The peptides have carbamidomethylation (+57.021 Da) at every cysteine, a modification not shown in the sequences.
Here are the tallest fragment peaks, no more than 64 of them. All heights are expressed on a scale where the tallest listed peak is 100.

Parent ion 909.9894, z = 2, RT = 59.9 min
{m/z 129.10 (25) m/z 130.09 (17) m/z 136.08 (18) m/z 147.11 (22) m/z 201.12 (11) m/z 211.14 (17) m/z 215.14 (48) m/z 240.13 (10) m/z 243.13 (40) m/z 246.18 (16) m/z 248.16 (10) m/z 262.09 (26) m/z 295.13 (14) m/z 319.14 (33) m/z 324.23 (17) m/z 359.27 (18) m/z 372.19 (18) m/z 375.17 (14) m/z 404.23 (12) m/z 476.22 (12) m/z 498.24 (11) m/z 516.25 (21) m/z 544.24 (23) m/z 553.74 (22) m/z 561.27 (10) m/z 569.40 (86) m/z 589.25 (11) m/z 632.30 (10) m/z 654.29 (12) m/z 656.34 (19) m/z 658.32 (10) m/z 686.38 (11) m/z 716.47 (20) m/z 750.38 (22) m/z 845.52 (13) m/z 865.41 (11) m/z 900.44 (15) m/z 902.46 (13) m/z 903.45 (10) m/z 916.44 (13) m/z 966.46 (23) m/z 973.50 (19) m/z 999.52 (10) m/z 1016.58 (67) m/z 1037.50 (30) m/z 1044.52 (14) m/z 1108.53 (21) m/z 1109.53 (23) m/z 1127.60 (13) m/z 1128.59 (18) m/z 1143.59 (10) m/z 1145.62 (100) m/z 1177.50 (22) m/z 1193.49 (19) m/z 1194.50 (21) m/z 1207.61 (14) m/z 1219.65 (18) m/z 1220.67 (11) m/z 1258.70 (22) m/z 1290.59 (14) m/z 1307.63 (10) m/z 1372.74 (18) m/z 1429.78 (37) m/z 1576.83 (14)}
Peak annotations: 147.11 y1+ +K | 246.18 y2+ +V | 359.27 y3+ +L | 569.40 y5+ +PL | 716.47 y6+ +F | 845.52 y7+ +E | 1016.58 y9+ +GN | 1145.62 y10+ +E | 1258.70 y11+ +I | 1372.74 y12+ +N | 1429.78 y13+ +G | 1576.83 y14+ +F | 243.13 b2+ +EL | 561.27 b5+ +FGN | 129.10 y1-H2O+ | 130.09 y1-NH3+ | 1127.60 y10-H2O+ | 1128.59 y10-NH3+ | 372.19 b3-H2O+ | 544.24 b5-NH3+ | 656.34 b6-H2O+ | 215.14 a2+ | 211.14 internal PL | 319.14 internal FGN | 324.23 internal PLL
Proposed sequence: ELFGNIEGNEFPLLVK
Certainty: 0.99
Other candidates: none found
Modified residues: none
Formula: C85H131N19O25
Mass error: +4.3 ppm
Intensity explained: 55%
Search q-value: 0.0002
Protein match: Phosphohexomutase (manA, B0MJ17)
Precursor neutral mass: 1817.964 Da

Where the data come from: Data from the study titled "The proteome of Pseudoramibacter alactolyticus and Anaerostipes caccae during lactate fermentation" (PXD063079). Organisms in this study: Anaerostipes caccae and Pseudoramibacter alactolyticus. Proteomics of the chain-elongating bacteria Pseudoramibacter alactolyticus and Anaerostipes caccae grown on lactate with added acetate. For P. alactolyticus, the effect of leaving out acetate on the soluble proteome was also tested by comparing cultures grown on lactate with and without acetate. Sample details: material: cells; time: mid-exponential phase. Protease for the digest: trypsin. Peptides were fragmented with HCD and the spectra were recorded on Q Exactive.